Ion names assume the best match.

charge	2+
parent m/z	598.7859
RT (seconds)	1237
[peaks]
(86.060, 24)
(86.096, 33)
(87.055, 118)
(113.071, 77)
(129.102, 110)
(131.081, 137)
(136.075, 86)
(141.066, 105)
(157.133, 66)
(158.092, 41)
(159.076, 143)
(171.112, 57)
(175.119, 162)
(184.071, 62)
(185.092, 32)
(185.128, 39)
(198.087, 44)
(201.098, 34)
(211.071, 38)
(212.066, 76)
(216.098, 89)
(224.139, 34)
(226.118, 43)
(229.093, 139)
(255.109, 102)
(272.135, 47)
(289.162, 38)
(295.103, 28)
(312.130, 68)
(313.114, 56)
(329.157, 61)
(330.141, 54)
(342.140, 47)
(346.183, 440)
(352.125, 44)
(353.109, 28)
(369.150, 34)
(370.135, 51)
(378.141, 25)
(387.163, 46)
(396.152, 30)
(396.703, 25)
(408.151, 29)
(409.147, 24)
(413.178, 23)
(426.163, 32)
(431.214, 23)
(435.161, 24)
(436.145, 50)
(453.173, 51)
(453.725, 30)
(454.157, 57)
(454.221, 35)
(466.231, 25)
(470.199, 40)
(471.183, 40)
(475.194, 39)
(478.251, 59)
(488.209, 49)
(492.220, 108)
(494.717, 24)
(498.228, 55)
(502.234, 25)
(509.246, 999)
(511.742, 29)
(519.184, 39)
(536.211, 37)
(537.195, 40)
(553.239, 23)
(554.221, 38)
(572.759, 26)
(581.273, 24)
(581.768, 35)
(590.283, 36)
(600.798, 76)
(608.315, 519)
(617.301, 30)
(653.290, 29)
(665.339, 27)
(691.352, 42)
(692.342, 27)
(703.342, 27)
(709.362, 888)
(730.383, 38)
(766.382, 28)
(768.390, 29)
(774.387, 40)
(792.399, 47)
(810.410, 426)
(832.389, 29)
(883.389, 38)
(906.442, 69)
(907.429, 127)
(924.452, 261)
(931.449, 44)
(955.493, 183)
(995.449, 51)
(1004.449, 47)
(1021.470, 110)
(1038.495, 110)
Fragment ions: y1 +R at 175.119, y2 +N at 289.162, y3 +G at 346.183, y4 +Y at 509.246, y5 +V at 608.315, y6 +T at 709.362, y7 +T at 810.410, y8 +N at 924.452, y9 +N at 1038.495, b2 +GT at 159.076, b4 +NN at 387.163, b5 +T at 488.209, y1-NH3 at 158.092, y2-NH3 at 272.135, y3-NH3 at 329.157, y4-NH3 at 492.220, y6-H2O at 691.352, y6-NH3 at 692.342, y7-H2O at 792.399, y7-H2O++ at 396.703, y8-H2O at 906.442, y8-NH3 at 907.429, y8-H2O++ at 453.725, y8-NH3++ at 454.221, y9-NH3 at 1021.470, b2-H2O at 141.066, b3-H2O at 255.109, b4-H2O at 369.150, b4-NH3 at 370.135, b5-H2O at 470.199, b5-NH3 at 471.183, b10-H2O at 1004.449, a2 at 131.081, internal TN-H2O at 198.087, internal NN-CO at 201.098, internal TN at 216.098, internal NN at 229.093, internal TNN-H2O at 312.130, internal TNN at 330.141, imm. N at 87.055, imm. Y at 136.075
Sequence: GTNNTTVYGNR
Probability: 99%
PTMs: none | Explained intensity: 71% | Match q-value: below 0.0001 | Measured neutral mass: 1195.557 Da | Order taken from the database: G1-T2

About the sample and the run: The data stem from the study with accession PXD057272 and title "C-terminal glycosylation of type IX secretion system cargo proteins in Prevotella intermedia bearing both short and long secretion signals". The sample analysed here came from Prevotella intermedia ATCC 25611 = DSM 20706. Conditions of this sample: strain: ATCC 25611; medium: brain-heart infusion and tryptic soy broth with hemin, vitamin K and cysteine; time: 24 h growth. Proteolysis: trypsin. The data come from Orbitrap Fusion Lumos.